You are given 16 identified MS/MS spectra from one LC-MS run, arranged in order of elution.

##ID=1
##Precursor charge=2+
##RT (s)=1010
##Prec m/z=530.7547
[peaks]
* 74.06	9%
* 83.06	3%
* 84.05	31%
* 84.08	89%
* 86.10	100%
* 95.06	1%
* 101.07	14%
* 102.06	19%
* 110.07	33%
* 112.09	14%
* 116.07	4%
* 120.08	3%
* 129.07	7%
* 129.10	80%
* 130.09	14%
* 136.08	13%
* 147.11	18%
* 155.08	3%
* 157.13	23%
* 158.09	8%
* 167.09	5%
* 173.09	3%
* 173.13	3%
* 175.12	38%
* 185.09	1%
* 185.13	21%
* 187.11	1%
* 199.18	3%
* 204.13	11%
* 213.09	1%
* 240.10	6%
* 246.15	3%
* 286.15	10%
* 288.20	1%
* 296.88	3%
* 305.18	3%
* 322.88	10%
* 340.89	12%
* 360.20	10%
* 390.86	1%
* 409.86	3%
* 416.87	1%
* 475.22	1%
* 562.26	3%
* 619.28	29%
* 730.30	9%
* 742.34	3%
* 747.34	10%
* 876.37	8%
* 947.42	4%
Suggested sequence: LAEQGSDNAR (prob. 99%)
Modified residues: none
Chemical formula: C41H69N15O18
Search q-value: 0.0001
Explained peaks: 175.12 (y1); 246.15 (y2); 360.20 (y3); 475.22 (y4); 562.26 (y5); 619.28 (y6); 747.34 (y7); 876.37 (y8); 947.42 (y9); 185.13 (b2); 158.09 (y1-NH3); 730.30 (y7-NH3); 157.13 (a2); 84.05 (imm. E-H2O); 86.10 (imm. L/I); 101.07 (imm. Q); 102.06 (imm. E); 112.09 (imm. R-NH3)

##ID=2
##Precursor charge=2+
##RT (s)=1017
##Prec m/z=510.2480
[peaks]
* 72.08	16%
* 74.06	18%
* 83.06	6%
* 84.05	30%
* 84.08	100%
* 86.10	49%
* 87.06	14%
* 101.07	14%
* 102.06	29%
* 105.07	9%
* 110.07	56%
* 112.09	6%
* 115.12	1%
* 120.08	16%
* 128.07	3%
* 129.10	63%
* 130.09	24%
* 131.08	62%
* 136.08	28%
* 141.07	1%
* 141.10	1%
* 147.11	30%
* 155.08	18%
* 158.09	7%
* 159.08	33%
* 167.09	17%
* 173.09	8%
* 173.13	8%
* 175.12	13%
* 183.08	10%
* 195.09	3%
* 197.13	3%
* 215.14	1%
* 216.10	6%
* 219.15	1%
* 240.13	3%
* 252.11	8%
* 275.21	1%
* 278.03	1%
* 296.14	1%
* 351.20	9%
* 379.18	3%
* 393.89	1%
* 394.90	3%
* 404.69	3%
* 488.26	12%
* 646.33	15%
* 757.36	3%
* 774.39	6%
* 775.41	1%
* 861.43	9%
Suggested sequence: SASQSAHGFK (prob. 99%)
Modified residues: none
Chemical formula: C43H66N14O15
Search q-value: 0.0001
Explained peaks: 147.11 (y1); 351.20 (y3); 488.26 (y4); 646.33 (y6); 774.39 (y7); 861.43 (y8); 159.08 (b2); 129.10 (y1-H2O); 130.09 (y1-NH3); 757.36 (y7-NH3); 379.18 (y7-NH3++); 141.07 (b2-H2O); 131.08 (a2); 296.14 (internal-SAH); 84.05 (imm. Q-NH3); 84.08 (imm. K-NH3); 101.07 (imm. Q); 110.07 (imm. H); 120.08 (imm. F)

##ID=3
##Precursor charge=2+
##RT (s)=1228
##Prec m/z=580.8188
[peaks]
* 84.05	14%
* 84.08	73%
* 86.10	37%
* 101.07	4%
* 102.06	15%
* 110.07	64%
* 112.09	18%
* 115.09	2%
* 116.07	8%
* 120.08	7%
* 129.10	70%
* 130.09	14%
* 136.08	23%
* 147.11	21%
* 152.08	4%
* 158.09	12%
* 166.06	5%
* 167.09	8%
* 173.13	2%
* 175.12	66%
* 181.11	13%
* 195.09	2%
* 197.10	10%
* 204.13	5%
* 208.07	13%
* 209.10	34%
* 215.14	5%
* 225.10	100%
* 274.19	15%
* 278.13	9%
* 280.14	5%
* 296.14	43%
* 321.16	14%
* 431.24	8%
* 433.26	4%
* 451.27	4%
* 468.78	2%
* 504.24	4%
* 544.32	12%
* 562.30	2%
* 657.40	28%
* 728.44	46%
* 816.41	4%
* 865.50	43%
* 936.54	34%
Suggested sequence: SHAHALLAANR (prob. 99%)
Modified residues: none
Chemical formula: C49H81N19O14
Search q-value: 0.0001
Explained peaks: 175.12 (y1); 431.24 (y4); 544.32 (y5); 657.40 (y6); 728.44 (y7); 865.50 (y8); 433.26 (y8++); 936.54 (y9); 468.78 (y9++); 225.10 (b2); 296.14 (b3); 504.24 (b5); 158.09 (y1-NH3); 278.13 (b3-H2O); 197.10 (a2); 181.11 (internal-HA-CO); 209.10 (internal-HA); 280.14 (internal-AHA); 86.10 (imm. L/I); 110.07 (imm. H); 112.09 (imm. R-NH3)

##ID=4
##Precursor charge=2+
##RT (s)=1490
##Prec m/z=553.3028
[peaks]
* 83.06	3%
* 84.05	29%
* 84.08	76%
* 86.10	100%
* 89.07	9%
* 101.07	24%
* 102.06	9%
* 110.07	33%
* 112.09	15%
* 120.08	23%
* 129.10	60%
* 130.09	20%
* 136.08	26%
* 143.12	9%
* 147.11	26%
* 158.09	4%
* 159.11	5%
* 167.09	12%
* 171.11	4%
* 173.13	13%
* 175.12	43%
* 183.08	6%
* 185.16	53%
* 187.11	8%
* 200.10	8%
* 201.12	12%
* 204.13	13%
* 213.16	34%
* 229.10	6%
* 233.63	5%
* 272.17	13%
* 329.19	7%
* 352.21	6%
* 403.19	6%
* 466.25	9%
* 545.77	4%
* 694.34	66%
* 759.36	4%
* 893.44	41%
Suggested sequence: LVAQPMHGPR (prob. 99%)
Modified residues: none
Chemical formula: C48H80N16O12S
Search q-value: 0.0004
Explained peaks: 175.12 (y1); 272.17 (y2); 329.19 (y3); 466.25 (y4); 694.34 (y6); 893.44 (y8); 213.16 (b2); 158.09 (y1-NH3); 403.19 (y7-NH3++); 185.16 (a2); 143.12 (internal-VA-CO); 171.11 (internal-VA); 200.10 (internal-AQ); 229.10 (internal-PM); 84.05 (imm. Q-NH3); 86.10 (imm. L/I); 101.07 (imm. Q); 110.07 (imm. H); 112.09 (imm. R-NH3)

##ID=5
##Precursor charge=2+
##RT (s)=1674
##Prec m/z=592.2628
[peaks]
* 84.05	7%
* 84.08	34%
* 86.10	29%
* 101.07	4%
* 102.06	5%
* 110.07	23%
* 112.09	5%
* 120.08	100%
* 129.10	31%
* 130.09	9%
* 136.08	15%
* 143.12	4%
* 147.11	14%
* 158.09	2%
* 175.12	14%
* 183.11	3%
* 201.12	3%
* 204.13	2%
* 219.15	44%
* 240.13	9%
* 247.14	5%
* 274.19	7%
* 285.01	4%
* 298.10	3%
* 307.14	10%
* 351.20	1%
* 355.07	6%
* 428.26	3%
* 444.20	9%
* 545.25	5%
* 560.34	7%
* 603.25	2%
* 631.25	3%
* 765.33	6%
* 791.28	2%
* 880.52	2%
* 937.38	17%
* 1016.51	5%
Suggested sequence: FVGDGYTHC[+57.0215]K (prob. 99%)
Modified residues: carbamidomethylation on C9
Chemical formula: C52H74N14O16S
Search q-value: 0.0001
Explained peaks: 147.11 (y1); 307.14 (y2); 444.20 (y3); 545.25 (y4); 765.33 (y6); 937.38 (y8); 247.14 (b2); 129.10 (y1-H2O); 130.09 (y1-NH3); 219.15 (a2); 298.10 (internal-HC[+57.0215]); 84.08 (imm. K-NH3); 110.07 (imm. H); 120.08 (imm. F); 136.08 (imm. Y)

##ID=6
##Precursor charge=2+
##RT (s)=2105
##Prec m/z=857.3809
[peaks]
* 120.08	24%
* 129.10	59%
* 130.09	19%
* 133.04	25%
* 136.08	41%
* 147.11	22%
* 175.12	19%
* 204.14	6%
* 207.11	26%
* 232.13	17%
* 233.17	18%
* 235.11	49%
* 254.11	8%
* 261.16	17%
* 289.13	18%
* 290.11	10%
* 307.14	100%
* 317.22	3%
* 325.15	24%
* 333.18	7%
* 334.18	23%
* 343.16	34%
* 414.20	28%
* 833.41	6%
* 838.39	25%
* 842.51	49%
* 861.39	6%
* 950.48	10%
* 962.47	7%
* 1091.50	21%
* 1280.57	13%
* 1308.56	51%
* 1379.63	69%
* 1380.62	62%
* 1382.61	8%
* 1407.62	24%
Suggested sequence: YAVIDRDEEC[+57.0215]GVC[+57.0215]K (prob. 99%)
Modified residues: carbamidomethylation on C10 and carbamidomethylation on C13
Chemical formula: C70H112N20O26S2
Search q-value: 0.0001
Explained peaks: 147.11 (y1); 307.14 (y2); 235.11 (b2); 334.18 (b3); 833.41 (b7); 1091.50 (b9); 1308.56 (b11); 1407.62 (b12); 129.10 (y1-H2O); 130.09 (y1-NH3); 289.13 (y2-H2O); 290.11 (y2-NH3); 207.11 (a2); 1379.63 (a12); 133.04 (imm. C(cam)); 136.08 (imm. Y)

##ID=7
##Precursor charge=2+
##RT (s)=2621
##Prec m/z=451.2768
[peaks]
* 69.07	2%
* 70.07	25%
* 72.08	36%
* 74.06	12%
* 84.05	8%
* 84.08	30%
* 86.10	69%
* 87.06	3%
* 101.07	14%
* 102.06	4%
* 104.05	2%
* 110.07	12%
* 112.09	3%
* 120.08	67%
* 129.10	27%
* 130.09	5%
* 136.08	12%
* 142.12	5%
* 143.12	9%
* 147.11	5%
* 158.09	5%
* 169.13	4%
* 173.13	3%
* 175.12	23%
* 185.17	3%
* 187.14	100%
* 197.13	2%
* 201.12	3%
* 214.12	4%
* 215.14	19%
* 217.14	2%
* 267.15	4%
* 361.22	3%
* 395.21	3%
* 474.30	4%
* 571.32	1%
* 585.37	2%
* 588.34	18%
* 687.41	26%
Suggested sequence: TLVNLSVR (prob. 99%)
Modified residues: none
Chemical formula: C39H72N12O12
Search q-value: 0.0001
Explained peaks: 175.12 (y1); 361.22 (y3); 474.30 (y4); 588.34 (y5); 687.41 (y6); 215.14 (b2); 158.09 (y1-NH3); 571.32 (y5-NH3); 197.13 (b2-H2O); 74.06 (a1); 187.14 (a2); 173.13 (internal-LS-CO); 201.12 (internal-LS); 214.12 (internal-VN); 72.08 (imm. V); 86.10 (imm. L/I); 87.06 (imm. N); 112.09 (imm. R-NH3)

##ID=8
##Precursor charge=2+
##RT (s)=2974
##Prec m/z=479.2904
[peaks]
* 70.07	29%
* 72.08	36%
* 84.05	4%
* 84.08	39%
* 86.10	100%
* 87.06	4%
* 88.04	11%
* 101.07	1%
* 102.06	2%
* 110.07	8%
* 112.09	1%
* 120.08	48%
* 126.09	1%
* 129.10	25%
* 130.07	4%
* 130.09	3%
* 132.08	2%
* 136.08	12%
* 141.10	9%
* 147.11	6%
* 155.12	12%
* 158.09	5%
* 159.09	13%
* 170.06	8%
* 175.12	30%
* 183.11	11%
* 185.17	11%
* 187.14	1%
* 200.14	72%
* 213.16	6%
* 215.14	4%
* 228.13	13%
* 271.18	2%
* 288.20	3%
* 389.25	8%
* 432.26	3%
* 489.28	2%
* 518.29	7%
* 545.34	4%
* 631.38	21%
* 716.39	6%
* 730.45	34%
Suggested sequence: NIVLETLR (prob. 99%)
Modified residues: none
Chemical formula: C42H76N12O13
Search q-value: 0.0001
Explained peaks: 175.12 (y1); 288.20 (y2); 389.25 (y3); 518.29 (y4); 631.38 (y5); 730.45 (y6); 228.13 (b2); 158.09 (y1-NH3); 271.18 (y2-NH3); 87.06 (a1); 200.14 (a2); 185.17 (internal-IV-CO); 187.14 (internal-TL-CO); 213.16 (internal-IV); 215.14 (internal-TL); 72.08 (imm. V); 84.05 (imm. E-H2O); 86.10 (imm. L/I); 102.06 (imm. E); 112.09 (imm. R-NH3)

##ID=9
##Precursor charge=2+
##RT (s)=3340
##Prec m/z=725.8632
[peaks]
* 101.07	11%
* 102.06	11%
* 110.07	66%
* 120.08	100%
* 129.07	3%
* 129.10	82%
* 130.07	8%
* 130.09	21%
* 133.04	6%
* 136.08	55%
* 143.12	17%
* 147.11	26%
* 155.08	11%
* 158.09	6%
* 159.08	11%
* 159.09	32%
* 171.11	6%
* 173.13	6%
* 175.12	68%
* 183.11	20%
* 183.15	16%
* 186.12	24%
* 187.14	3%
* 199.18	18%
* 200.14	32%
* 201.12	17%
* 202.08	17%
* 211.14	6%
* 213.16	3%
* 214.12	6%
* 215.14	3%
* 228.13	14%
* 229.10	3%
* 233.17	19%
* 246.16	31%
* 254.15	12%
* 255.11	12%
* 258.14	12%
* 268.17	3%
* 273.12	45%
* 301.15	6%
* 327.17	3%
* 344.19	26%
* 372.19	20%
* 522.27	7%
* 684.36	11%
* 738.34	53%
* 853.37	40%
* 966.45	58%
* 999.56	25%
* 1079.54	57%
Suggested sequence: ASNVLLDSEFEAR (prob. 99%)
Modified residues: none
Chemical formula: C62H99N17O23
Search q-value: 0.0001
Explained peaks: 175.12 (y1); 246.16 (y2); 522.27 (y4); 738.34 (y6); 853.37 (y7); 966.45 (y8); 1079.54 (y9); 159.08 (b2); 273.12 (b3); 372.19 (b4); 158.09 (y1-NH3); 255.11 (b3-H2O); 344.19 (a4); 186.12 (internal-NV-CO); 202.08 (internal-SN); 213.16 (internal-VL); 214.12 (internal-NV); 301.15 (internal-SNV); 102.06 (imm. E); 120.08 (imm. F)

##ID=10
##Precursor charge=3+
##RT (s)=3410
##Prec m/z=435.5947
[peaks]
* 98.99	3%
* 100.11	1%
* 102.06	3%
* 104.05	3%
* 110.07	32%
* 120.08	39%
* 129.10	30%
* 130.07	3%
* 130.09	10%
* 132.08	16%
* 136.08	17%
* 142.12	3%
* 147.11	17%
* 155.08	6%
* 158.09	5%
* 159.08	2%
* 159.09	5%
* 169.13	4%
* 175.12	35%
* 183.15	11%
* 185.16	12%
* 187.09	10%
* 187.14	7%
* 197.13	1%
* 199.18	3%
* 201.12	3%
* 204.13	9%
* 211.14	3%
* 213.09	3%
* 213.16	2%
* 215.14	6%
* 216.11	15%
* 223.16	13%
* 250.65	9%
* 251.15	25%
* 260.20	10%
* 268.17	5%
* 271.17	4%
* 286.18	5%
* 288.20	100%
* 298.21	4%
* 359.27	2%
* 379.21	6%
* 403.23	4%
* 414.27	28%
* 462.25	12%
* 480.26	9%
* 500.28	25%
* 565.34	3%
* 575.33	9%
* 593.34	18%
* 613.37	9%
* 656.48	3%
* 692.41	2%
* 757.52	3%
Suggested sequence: HLGATLVLPDIR (prob. 99%)
Modified residues: none
Chemical formula: C59H101N17O16
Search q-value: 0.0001
Explained peaks: 175.12 (y1); 288.20 (y2); 403.23 (y3); 500.28 (y4); 250.65 (y4++); 613.37 (y5); 251.15 (b2); 379.21 (b4); 480.26 (b5); 593.34 (b6); 692.41 (b7); 158.09 (y1-NH3); 271.17 (y2-NH3); 462.25 (b5-H2O); 575.33 (b6-H2O); 223.16 (a2); 565.34 (a6); 183.15 (internal-LP-CO); 185.16 (internal-LV-CO); 187.14 (internal-TL-CO); 197.13 (internal-TL-H2O); 211.14 (internal-LP); 213.09 (internal-PD); 213.16 (internal-LV); 215.14 (internal-TL); 268.17 (internal-ATL-H2O); 286.18 (internal-ATL); 110.07 (imm. H)

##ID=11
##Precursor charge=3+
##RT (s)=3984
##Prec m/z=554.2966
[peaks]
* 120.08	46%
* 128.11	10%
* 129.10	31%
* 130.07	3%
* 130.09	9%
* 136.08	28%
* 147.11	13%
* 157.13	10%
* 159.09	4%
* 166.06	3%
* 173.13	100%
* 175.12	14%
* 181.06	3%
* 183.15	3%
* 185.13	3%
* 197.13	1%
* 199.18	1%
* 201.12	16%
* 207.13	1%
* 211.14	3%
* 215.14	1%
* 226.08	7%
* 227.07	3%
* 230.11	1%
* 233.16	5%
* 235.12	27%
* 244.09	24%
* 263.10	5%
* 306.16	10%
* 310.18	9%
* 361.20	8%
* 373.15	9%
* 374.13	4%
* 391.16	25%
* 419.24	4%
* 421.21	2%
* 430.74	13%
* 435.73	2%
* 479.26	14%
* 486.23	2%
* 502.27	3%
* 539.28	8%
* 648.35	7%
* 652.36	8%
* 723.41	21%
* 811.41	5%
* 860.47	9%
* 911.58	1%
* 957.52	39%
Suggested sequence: SIQDFIPHALTQYK (prob. 99%)
Modified residues: none
Chemical formula: C77H117N19O22
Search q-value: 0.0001
Explained peaks: 147.11 (y1); 310.18 (y2); 539.28 (y4); 652.36 (y5); 723.41 (y6); 860.47 (y7); 430.74 (y7++); 957.52 (y8); 479.26 (y8++); 201.12 (b2); 129.10 (y1-H2O); 130.09 (y1-NH3); 421.21 (y3-NH3); 173.13 (a2); 157.13 (internal-AL-CO); 183.15 (internal-IP-CO); 185.13 (internal-AL); 197.13 (internal-LT-H2O); 211.14 (internal-IP); 215.14 (internal-LT); 230.11 (internal-TQ); 235.12 (internal-PH); 244.09 (internal-QD); 263.10 (internal-DF); 306.16 (internal-PHA); 391.16 (internal-QDF); 419.24 (internal-IPHA); 648.35 (internal-PHALTQ); 120.08 (imm. F); 136.08 (imm. Y)

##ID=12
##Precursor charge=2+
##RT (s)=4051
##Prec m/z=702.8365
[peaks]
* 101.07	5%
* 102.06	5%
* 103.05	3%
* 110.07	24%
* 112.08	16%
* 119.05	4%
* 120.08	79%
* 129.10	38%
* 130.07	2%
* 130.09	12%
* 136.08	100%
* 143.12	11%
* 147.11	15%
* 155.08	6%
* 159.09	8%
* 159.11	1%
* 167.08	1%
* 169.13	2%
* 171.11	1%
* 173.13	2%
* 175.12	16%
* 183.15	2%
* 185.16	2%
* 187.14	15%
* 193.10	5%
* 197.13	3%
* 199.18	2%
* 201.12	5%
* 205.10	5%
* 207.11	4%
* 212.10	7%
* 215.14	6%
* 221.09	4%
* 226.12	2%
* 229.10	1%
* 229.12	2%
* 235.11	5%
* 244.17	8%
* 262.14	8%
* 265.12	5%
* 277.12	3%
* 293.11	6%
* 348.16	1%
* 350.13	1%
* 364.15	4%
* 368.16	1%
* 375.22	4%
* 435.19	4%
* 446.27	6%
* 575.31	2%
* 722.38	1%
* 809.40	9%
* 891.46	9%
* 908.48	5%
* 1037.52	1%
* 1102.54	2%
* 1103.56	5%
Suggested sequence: FGYEVSFEALDK (prob. 99%)
Modified residues: none
Chemical formula: C66H93N13O21
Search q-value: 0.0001
Explained peaks: 147.11 (y1); 262.14 (y2); 375.22 (y3); 446.27 (y4); 575.31 (y5); 722.38 (y6); 809.40 (y7); 908.48 (y8); 1037.52 (y9); 205.10 (b2); 368.16 (b3); 129.10 (y1-H2O); 130.09 (y1-NH3); 891.46 (y8-NH3); 193.10 (internal-GY-CO); 201.12 (internal-EV-CO); 207.11 (internal-SF-CO); 221.09 (internal-GY); 229.12 (internal-EV); 235.11 (internal-SF); 265.12 (internal-YE-CO); 277.12 (internal-FE); 293.11 (internal-YE); 348.16 (internal-FEA); 350.13 (internal-GYE); 364.15 (internal-SFE); 435.19 (internal-SFEA); 102.06 (imm. E); 120.08 (imm. F); 136.08 (imm. Y)

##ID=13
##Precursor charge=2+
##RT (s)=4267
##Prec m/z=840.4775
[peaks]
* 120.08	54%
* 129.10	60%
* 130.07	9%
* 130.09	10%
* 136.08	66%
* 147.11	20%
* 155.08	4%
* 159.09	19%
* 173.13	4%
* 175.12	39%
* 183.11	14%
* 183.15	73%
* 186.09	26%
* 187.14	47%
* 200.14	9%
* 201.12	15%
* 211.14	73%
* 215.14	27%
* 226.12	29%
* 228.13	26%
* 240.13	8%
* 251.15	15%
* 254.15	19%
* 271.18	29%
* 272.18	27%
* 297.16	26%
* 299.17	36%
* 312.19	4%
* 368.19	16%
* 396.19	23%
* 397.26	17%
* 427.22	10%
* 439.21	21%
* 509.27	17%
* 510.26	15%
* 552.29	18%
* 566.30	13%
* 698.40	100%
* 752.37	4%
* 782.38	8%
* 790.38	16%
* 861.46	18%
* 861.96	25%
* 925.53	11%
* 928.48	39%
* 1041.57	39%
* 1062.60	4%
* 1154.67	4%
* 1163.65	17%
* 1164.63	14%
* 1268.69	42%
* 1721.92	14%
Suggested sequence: GGALLNIITEPGFHLK (prob. 99%)
Modified residues: none
Chemical formula: C78H126N20O21
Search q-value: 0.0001
Explained peaks: 147.11 (y1); 397.26 (y3); 698.40 (y6); 928.48 (y8); 1041.57 (y9); 1268.69 (y11); 186.09 (b3); 299.17 (b4); 129.10 (y1-H2O); 130.09 (y1-NH3); 509.27 (b6-NH3); 271.18 (a4); 439.21 (internal-PGFH); 552.29 (internal-PGFHL); 120.08 (imm. F)

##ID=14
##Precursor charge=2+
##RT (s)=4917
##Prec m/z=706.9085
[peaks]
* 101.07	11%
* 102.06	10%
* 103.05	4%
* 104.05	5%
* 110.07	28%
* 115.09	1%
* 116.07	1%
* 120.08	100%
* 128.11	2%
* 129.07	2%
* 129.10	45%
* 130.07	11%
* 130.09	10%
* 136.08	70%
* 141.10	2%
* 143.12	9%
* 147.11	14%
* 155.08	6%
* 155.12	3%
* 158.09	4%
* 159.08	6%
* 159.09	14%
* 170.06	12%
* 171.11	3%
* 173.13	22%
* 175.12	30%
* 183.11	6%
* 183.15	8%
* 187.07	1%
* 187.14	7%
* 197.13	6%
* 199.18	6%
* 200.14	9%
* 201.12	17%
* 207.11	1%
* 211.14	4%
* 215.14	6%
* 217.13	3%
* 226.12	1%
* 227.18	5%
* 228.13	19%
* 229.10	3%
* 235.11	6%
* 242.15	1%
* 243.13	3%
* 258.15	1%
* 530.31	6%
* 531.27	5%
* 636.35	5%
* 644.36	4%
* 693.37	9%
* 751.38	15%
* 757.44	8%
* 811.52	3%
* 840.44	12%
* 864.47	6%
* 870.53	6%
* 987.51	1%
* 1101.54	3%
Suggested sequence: LNMALILLPVC[+57.0215]R (prob. 90%)
Modified residues: carbamidomethylation on C11
Chemical formula: C63H113N17O15S2
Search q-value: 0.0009
Explained peaks: 175.12 (y1); 531.27 (y4); 644.36 (y5); 757.44 (y6); 870.53 (y7); 228.13 (b2); 158.09 (y1-NH3); 200.14 (a2); 104.05 (imm. M)

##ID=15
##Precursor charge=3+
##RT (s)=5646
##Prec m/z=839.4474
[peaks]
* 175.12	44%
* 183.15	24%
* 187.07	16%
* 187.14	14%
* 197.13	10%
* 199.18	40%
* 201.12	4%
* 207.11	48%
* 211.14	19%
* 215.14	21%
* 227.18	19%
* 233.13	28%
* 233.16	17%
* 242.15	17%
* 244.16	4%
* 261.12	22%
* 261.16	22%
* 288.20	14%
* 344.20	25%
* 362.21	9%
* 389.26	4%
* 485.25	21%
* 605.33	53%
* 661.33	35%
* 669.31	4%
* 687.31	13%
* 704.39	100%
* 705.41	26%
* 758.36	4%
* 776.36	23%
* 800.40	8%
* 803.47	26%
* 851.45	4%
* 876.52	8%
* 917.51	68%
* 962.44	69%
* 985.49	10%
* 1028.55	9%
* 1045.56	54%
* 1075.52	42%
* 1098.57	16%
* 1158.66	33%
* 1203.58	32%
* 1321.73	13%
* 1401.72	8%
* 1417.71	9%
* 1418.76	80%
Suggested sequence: LIEESDIANLPYLQNVVSETLR (prob. 99%)
Modified residues: none
Chemical formula: C111H182N28O38
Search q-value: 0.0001
Explained peaks: 175.12 (y1); 288.20 (y2); 389.26 (y3); 605.33 (y5); 704.39 (y6); 803.47 (y7); 917.51 (y8); 1045.56 (y9); 1158.66 (y10); 1321.73 (y11); 1418.76 (y12); 227.18 (b2); 485.25 (b4); 687.31 (b6); 800.40 (b7); 985.49 (b9); 1098.57 (b10); 1028.55 (y9-NH3); 1401.72 (y12-NH3); 669.31 (b6-H2O); 199.18 (a2); 183.15 (internal-LP-CO); 187.14 (internal-TL-CO); 197.13 (internal-TL-H2O); 211.14 (internal-LP); 215.14 (internal-TL); 233.13 (internal-PY-CO); 242.15 (internal-LQ); 261.12 (internal-PY)

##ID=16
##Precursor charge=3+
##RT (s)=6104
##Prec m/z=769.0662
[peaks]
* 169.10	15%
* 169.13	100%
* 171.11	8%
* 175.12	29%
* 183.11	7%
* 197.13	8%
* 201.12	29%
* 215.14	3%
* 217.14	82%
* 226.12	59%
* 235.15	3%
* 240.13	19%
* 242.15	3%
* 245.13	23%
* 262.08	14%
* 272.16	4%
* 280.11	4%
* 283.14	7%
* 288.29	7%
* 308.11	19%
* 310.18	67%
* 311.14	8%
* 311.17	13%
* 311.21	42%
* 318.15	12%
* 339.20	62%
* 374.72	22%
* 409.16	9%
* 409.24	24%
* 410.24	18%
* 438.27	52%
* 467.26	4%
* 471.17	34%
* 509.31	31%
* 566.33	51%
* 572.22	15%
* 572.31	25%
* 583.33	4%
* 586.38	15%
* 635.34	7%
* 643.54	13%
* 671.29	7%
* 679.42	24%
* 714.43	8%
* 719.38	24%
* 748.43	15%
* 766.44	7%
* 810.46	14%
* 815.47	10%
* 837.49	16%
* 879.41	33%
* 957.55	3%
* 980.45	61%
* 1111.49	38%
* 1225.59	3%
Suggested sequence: IMPAGLVAGISALMTC[+57.0215]FYVYK (prob. 99%)
Modified residues: carbamidomethylation on C16
Chemical formula: C107H169N23O27S3
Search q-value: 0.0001
Explained peaks: 310.18 (y2); 409.24 (y3); 572.31 (y4); 719.38 (y5); 879.41 (y6); 980.45 (y7); 1111.49 (y8); 245.13 (b2); 583.33 (b6); 810.46 (b9); 217.14 (a2); 226.12 (internal-PAG); 242.15 (internal-AGL); 339.20 (internal-PAGL); 409.16 (internal-TC[+57.0215]F); 438.27 (internal-PAGLV); 471.17 (internal-C[+57.0215]FY); 509.31 (internal-PAGLVA); 572.22 (internal-TC[+57.0215]FY)

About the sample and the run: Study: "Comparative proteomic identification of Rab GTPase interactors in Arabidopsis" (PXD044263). The sample under study is from Arabidopsis thaliana. Sample conditions: strain: Col-0; material: roots; treatment: naphthyl acetic acid; dose: 5 µM; time: 3 days after treatment (17 days growth); medium: 0.3x Murashige and Skoog, 1% sucrose, liquid; extract: anti-GFP co-immunoprecipitation of crosslinked microsomes. Peptides were generated by digestion with trypsin. Spectrometer: Q Exactive.